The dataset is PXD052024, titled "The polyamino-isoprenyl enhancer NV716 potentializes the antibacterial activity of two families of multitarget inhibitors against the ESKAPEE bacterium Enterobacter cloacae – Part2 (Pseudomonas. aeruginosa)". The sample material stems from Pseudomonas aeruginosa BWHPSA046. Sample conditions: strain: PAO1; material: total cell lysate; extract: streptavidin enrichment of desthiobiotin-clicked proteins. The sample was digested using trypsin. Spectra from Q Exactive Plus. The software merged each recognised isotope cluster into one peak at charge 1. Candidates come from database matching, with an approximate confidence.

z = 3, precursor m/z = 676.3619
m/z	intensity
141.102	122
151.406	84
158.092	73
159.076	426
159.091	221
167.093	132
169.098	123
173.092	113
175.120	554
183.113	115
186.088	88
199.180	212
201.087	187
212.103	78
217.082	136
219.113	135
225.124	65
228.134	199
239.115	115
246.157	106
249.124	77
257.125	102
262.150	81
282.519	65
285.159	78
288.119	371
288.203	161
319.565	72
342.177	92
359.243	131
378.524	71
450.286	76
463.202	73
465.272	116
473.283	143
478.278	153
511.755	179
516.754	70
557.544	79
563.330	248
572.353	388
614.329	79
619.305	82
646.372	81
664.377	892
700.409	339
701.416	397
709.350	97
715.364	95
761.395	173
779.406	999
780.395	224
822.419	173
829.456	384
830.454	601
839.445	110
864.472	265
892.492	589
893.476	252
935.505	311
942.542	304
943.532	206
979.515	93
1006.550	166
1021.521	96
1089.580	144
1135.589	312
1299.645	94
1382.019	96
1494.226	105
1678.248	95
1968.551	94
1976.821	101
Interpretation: ILGH[Carbamidomethyl]PAFAAAELDTGFIAR [65%] / [Carbamidomethyl]-ILGHPAFAAAELDTGFIAR [10%] / something unlisted [25%]
The site of the modification is ambiguous.
Identified fragments (first sequence):
y1 +R	175.120
y2 +A	246.157
y3 +I	359.243
y5 +GF	563.330
y6 +T	664.377
y7 +D	779.406
y8 +L	892.492
y9 +E	1021.521
b4	478.278
b6 +PA	646.372
b8 +FA	864.472
b9 +A	935.505
b10 +A	1006.550
b11 +E	1135.589
b15^2	761.395
y1-NH3	158.092
a2	199.180
a4	450.286